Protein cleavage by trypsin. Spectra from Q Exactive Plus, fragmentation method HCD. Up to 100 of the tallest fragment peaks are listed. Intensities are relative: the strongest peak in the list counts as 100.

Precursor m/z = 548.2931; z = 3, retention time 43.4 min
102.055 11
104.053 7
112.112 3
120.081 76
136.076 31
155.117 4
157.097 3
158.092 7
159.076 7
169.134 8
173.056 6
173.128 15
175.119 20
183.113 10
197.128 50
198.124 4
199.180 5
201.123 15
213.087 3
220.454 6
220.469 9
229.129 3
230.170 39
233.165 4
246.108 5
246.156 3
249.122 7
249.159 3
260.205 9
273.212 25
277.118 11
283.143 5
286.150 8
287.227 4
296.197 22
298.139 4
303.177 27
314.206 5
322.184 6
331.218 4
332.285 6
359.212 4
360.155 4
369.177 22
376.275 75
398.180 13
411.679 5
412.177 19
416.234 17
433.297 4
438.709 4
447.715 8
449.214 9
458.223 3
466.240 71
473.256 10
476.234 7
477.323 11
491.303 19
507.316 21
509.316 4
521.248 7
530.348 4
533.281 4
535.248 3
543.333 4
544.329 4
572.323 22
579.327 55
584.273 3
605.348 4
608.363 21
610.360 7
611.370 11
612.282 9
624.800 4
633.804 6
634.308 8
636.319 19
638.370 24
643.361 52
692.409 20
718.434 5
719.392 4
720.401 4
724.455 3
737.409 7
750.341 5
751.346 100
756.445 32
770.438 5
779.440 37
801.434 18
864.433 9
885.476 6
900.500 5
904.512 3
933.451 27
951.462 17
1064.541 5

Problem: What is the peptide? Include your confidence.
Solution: [+229.1629]-ADYGDISLLYGAR
Conf.: very strong, 99%

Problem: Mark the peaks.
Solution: 751.346 (b5), 466.240 (y4), 579.327 (y5), 230.170 (intact tag), 779.440 (y7), 136.076 (Imm-Y), 303.177 (y3), 933.451 (b7-18), 273.212 (a1), 296.197 (int. ISL-18), 175.119 (y1), 692.409 (y6), 636.319 (b4), 951.462 (b7), 416.234 (b2), 864.433 (b6), 449.214 (y4-17), 286.150 (y3-17), 158.092 (y1-17), 1064.541 (b8), 314.206 (int. ISL), 246.156 (y2), 229.129 (y2-17)
Probable co-eluting peptide: [+229.1629]-ENVAIFETMK[+229.1629], 3+, precursor 547.31. Ions: 376.275 (y1), 473.256 (b2), 507.316 (y2), 572.323 (b3), 608.363 (y3), 643.361 (b4), 737.409 (y4), 756.445 (b5)